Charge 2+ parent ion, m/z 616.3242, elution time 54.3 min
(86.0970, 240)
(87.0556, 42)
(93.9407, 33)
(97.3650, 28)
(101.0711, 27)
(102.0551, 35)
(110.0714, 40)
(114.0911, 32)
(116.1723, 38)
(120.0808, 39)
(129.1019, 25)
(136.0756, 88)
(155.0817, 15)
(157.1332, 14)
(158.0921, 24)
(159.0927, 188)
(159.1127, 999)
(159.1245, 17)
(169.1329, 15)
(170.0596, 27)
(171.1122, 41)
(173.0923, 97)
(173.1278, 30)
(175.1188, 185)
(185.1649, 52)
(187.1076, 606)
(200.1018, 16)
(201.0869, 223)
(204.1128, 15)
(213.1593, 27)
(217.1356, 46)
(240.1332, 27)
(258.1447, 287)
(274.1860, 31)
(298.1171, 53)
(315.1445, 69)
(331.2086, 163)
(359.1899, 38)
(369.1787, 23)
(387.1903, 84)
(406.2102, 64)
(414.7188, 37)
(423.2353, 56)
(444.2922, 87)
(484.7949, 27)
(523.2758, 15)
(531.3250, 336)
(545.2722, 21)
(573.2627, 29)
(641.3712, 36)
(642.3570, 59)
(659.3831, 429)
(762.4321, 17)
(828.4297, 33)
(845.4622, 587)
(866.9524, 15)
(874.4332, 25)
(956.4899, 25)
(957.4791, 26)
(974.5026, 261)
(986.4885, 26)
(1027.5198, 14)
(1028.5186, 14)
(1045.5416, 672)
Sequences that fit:
#1 SVAEWQSLGVR, probability 99%
Mods: none | Precursor error: -1.5 ppm | Bond coverage: 9 of 10 | Protein match: Lytic murein transglycosylase (Pden_1653, A1B2K6) | Location: 281-291 | Measured neutral mass: 1230.634 Da
Marked peaks:
86.10 imm. L/I
101.07 imm. Q
102.06 imm. E
158.09 y1-NH3
159.09 imm. W
159.11 a2
171.11 int. VA
173.09 int. AE-CO
175.12 y1
187.11 b2
201.09 int. AE
240.13 b3-H2O
258.14 b3
274.19 y2
315.14 int. WQ
331.21 y3
359.19 a4
369.18 b4-H2O
387.19 b4
414.72 y7-NH3^2
423.24 y7^2
444.29 y4
523.28 y9^2
531.33 y5
545.27 a5
573.26 b5
641.37 y6-H2O
642.36 y6-NH3
659.38 y6
828.43 y7-NH3
845.46 y7
956.49 y8-H2O
957.48 y8-NH3
974.50 y8
1028.52 y9-NH3
1045.54 y9

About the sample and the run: Sample organism: Paracoccus denitrificans SD1. Experimental condition: material: cells. Enzyme: trypsin. Setup: Orbitrap Exploris 480, HCD.